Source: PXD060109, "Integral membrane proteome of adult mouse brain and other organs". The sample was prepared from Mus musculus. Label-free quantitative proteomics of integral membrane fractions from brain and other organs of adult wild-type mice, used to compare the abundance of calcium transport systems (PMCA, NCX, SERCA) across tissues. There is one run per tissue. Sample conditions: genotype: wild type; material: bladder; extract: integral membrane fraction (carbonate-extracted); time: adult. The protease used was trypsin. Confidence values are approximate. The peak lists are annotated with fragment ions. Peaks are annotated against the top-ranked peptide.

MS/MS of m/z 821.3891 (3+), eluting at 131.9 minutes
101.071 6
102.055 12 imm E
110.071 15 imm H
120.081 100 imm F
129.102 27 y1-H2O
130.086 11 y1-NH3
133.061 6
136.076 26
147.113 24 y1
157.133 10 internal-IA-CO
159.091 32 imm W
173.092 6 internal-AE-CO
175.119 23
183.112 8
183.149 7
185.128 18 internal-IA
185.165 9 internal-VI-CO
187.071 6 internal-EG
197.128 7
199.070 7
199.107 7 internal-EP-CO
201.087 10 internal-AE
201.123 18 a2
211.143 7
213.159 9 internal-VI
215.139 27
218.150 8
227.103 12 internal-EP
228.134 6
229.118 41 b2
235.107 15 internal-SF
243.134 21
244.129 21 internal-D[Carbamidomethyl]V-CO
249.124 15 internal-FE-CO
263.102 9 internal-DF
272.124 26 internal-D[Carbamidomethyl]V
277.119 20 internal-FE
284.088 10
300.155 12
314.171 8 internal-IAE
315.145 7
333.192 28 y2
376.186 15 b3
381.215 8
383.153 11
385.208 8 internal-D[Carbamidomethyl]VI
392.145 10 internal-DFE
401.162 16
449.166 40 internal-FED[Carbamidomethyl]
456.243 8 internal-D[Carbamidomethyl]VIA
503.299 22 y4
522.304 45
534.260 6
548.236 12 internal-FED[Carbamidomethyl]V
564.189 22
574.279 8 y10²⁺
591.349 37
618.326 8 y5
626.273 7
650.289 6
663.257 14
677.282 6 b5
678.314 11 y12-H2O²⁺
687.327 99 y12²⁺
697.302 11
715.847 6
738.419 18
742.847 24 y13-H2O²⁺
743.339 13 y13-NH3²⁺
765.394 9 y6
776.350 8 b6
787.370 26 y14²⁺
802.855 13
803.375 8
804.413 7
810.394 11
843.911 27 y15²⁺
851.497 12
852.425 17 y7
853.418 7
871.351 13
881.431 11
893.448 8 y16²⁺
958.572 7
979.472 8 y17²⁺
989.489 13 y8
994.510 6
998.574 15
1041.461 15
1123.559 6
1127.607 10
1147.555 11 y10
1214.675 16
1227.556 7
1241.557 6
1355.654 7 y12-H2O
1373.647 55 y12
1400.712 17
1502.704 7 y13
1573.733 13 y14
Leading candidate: IDFED[Carbamidomethyl]VIAEPEGTHSFDGIWK, fair; or IDFE[Carbamidomethyl]DVIAEPEGTHSFDGIWK, speculative
The site of the modification is ambiguous.
Protein match: Caveolin-1 (Cav1, P49817); Protein's organism: Mus musculus; Precursor neutral mass: 2461.145 Da